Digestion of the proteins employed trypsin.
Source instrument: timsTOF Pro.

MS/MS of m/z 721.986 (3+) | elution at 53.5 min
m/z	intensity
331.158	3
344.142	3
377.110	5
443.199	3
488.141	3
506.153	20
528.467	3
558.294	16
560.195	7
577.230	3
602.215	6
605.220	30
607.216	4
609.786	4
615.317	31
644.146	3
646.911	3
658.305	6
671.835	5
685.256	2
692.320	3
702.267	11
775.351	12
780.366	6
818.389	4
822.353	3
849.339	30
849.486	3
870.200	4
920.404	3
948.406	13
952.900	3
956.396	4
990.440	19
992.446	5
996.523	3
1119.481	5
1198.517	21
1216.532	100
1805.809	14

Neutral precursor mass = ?
2162.936 Da; that is (m/z − 1.00728) times 3.

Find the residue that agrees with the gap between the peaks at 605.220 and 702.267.
A gap of 97.047 fits proline (P), residue mass 97.053.

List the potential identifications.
{"C[Carbamidomethyl]TDEVPFVPESQC[Carbamidomethyl]GPGQTR": 0.99}

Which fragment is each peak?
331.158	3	?
344.142	3	internal DEV
377.110	5	b3
443.199	3	y8-H2O++
488.141	3	b4-H2O
506.153	20	b4
528.467	3	?
558.294	16	y5
560.195	7	?
577.230	3	a5
602.215	6	?
605.220	30	b5
607.216	4	?
609.786	4	?
615.317	31	y6
644.146	3	?
646.911	3	?
658.305	6	y12++
671.835	5	?
685.256	2	?
692.320	3	?
702.267	11	b6
775.351	12	y7
780.366	6	y14++
818.389	4	?
822.353	3	?
849.339	30	b7
849.486	3	?
870.200	4	?
920.404	3	?
948.406	13	b8
952.900	3	?
956.396	4	?
990.440	19	y9
992.446	5	?
996.523	3	?
1119.481	5	y10
1198.517	21	y11-H2O
1216.532	100	y11
1805.809	14	?

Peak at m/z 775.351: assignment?
The peak at m/z 775.351 belongs to y7, i.e. the last 7 residues (CGPGQTR), charge 1+.

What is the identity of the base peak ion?
For m/z 1216.532, the assignment is y11: the last 11 residues (PESQCGPGQTR), charge 1+.